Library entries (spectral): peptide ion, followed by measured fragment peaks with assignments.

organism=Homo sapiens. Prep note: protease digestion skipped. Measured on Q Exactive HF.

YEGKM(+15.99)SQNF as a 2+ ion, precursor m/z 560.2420
83.665 4
83.671 10
84.045 7 Imm-E-H2O
84.081 10 Imm-K-NH3
86.097 8
101.072 5 Imm-Q
102.056 5 Imm-E
120.081 40 Imm-F
123.081 4
129.103 21
130.732 10
130.749 5
136.063 3
136.076 100 Imm-Y
147.045 3
147.077 3
166.087 15 y1
182.082 6
185.093 3
186.124 4 int. GK
188.071 3
201.124 3
202.087 7
216.098 4 int. SQ
219.136 5
225.099 10
229.119 4
246.077 5
251.103 5
263.103 10 y2-NH3
265.119 79 a2
280.130 11 y2
293.114 30 b2
336.139 11
350.136 3 b3
365.166 3
441.196 4
460.188 4
529.292 4
537.733 4
548.253 5
645.269 3
662.294 11
663.276 11
669.285 5
746.348 5
763.377 24 y7-CH4SO
770.347 4 y6
788.356 8
792.320 5
810.348 11 y7-NH3
827.373 54 y7
840.353 14 b7
891.387 4
892.416 4 y8-CH4SO
893.436 6
916.452 4
920.352 4
937.395 3
939.391 4 y8-NH3
954.399 4 b8
955.387 24
956.412 10 y8
1083.454 4
Confidence: confident, 99%

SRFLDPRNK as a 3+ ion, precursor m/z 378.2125
83.659 2
83.664 2
83.671 9
83.678 3
84.045 4
84.082 10 Imm-K-NH3
86.097 14 Imm-L/I
102.056 3
110.072 2
118.087 2
120.081 7 Imm-F
129.103 12 y1-H2O
130.087 2 y1-NH3
130.712 2
130.724 3
130.729 3
130.735 10
130.740 2
130.745 2
130.750 2
136.076 8
147.045 2
155.082 2
166.053 2
173.093 2
187.145 3
210.758 3
215.140 3
229.155 2
238.125 2
243.628 2
244.140 3 b2
248.653 3
254.162 3 int. PR
261.156 2 y2
328.200 2
340.100 6
360.180 2
364.696 3
368.205 3 int. PRN
371.863 2
374.184 2 b3-NH3
386.215 7
391.208 2 b3
394.221 2
404.227 2
417.258 2 y3
458.761 3
475.242 8
497.282 9 y4-NH3
503.275 3
504.294 2 b4
514.312 100 y4
521.322 2
522.962 2
543.271 4
547.337 3
549.514 2
600.380 2
619.321 60 b5
619.375 3
702.500 2
934.501 5
1116.571 44
Confidence: confident, 99%

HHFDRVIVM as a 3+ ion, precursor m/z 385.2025
83.710 15
83.717 41
83.725 12
84.082 57
86.097 100 Imm-L/I
88.076 32
89.060 24
100.113 15
104.053 73 Imm-M
111.044 15
120.081 36 Imm-F
123.081 15
129.103 13
130.087 49
130.793 13
130.805 35
130.812 20
130.822 19
133.032 44
133.086 16
139.075 15
150.059 96 y1
153.091 10
159.652 6
166.086 10
167.070 12
169.086 8
185.081 7
185.128 7
197.081 7
208.984 21
216.852 6
219.136 92
222.497 7
229.985 6
241.216 13
258.099 19
271.144 13
273.431 3
273.448 9
275.125 25 b2
279.123 8
327.228 8
333.133 7
344.986 7
347.164 11 b5++
349.164 11
351.144 11
367.136 8
465.793 8
523.240 14
613.237 8
631.354 15
740.416 11
768.418 16
792.389 13 b6
817.258 22
877.478 14 a7
905.469 13 b7
989.078 14
Confidence: confident, 99%

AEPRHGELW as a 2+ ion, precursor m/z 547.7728
81.704 2
83.673 5
83.681 13
84.045 2 Imm-E-H2O
86.097 13 Imm-L/I
92.556 1
93.164 2
95.392 2
102.056 3 Imm-E
103.565 2
105.173 2
130.698 1
130.738 7
130.749 16
130.762 5
131.718 2
133.086 2
144.172 2
148.148 2
155.082 6
159.092 8 Imm-W
166.087 2
171.077 2
173.093 20 a2
187.072 3 int. GE
188.071 26
189.088 3
201.088 12 b2
203.623 2
205.098 18 y1
210.759 4
217.083 9
233.679 2
254.161 2 int. PR
260.438 3
261.887 2
285.146 2
288.665 2
289.648 2
303.682 2
318.182 9 y2
331.691 2
346.189 2
356.315 2
375.188 4
408.990 2
420.705 2
454.241 4 b4
467.192 2
522.978 2
538.766 3 parent-H2O++
577.286 17 int. PRHGE
619.069 3
690.369 21 int. PRHGEL
720.344 3
777.364 63 b7
779.392 5 y6-H2O
817.121 3
862.455 18 a8
890.448 35 b8
893.235 3
894.459 100 y7
927.940 3
1094.536 33 parent
Confidence: confident, 98%

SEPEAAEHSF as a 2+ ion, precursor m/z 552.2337
83.659 3
83.672 16
84.045 6 Imm-E-H2O
84.081 6
86.097 13
87.056 3
101.072 4
102.055 10 Imm-E
104.053 3
110.072 5 Imm-H
120.082 5 Imm-F
126.055 3
129.103 12
130.712 3
130.726 5
130.734 6
130.741 9
132.102 6
136.076 7
154.050 3
166.087 3 y1
171.077 3
173.092 10
182.082 5
189.087 17 a2
199.108 9
201.088 5
201.124 4
217.083 12 b2
225.099 3
226.082 3
227.103 8
243.135 6
244.093 4
253.119 5 y2
293.114 3
370.665 4
376.680 8
389.685 3
390.178 5 y3
412.196 4
444.231 3
489.257 5
502.234 4
519.223 3 y4
522.960 4
579.218 5
590.258 4 y5
618.301 6
635.280 10 int. PEAAEH
643.284 3 y6-H2O
655.296 7
661.296 17 y6
682.400 3
722.311 17
747.345 6
790.337 8 y7
810.497 4
823.385 9
869.381 19 y8-H2O
887.390 100 y8
905.412 15
971.336 3
1103.553 22
Confidence: confident, 99%

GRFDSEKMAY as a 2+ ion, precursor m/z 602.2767
83.675 5
84.082 13 Imm-K-NH3
86.097 8
104.054 7 Imm-M
110.072 1
120.081 4 Imm-F
129.103 27
130.723 2
130.735 5
130.750 2
132.102 2
136.076 12 Imm-Y
155.118 2
165.055 2
166.087 2
175.090 5 int. MA-CO
182.082 14 y1
189.124 2
197.104 2 b2-NH3
203.086 6 int. MA
217.082 2 int. SE
239.103 2
240.135 4
245.077 13
253.119 11 y2
260.161 3
344.146 15
359.229 2
384.159 3 y3
410.701 2 b7++
415.182 4
429.272 2
437.183 1
462.226 3
472.205 2
480.772 2
481.206 1
522.959 1
563.258 4 b5
571.310 2
579.275 3
624.335 2
664.307 5 a6
674.290 2 b6-H2O
692.302 31 b6
709.328 24
724.409 2
820.317 2
820.397 41 b7
873.423 8
875.445 20
891.431 20
923.443 2 a8
929.451 7
933.426 66 b8-H2O
946.477 24
951.438 60 b8
960.535 4
994.476 7 a9
1022.478 56 b9
1040.484 7
1185.533 4
1202.650 13
1203.547 100 parent
Confidence: confident, 99%